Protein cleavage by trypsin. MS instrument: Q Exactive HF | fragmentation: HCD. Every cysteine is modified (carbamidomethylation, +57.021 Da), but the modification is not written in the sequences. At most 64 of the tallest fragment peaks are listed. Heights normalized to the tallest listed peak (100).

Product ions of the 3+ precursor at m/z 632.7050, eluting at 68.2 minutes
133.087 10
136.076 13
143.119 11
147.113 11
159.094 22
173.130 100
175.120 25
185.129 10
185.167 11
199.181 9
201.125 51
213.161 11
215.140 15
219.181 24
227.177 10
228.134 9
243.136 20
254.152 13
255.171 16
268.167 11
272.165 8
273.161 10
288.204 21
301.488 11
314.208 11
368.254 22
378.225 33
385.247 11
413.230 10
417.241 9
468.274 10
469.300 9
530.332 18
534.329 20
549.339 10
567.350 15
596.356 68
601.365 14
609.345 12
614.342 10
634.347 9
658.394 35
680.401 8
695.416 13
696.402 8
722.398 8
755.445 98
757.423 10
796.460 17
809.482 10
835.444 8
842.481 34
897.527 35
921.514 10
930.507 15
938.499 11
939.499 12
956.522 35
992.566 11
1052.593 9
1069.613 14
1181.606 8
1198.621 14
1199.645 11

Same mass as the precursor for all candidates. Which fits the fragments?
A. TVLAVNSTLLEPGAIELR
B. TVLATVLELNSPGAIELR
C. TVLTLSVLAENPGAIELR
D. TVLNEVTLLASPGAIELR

Answer: B, TVLATVLELNSPGAIELR.

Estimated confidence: almost certain
Peak assignments:
- 173.130: a2
- 175.120: y1
- 185.129: int(LA)
- 185.167: int(VL-28)
- 201.125: b2
- 213.161: int(VL)
- 215.140: int(LE-28)
- 228.134: int(LN)
- 243.136: int(LE)
- 288.204: y2
- 314.208: b3
- 378.225: y7^2+
- 385.247: b4
- 413.230: y8-17^2+
- 417.241: y3
- 468.274: b5-18
- 530.332: y4
- 567.350: b6-18
- 601.365: y5
- 658.394: y6
- 755.445: y7
- 809.482: b8-18
- 842.481: y8
- 938.499: y9-18
- 939.499: y9-17
- 956.522: y9
- 1052.593: y10-17
- 1069.613: y10
- 1181.606: y11-17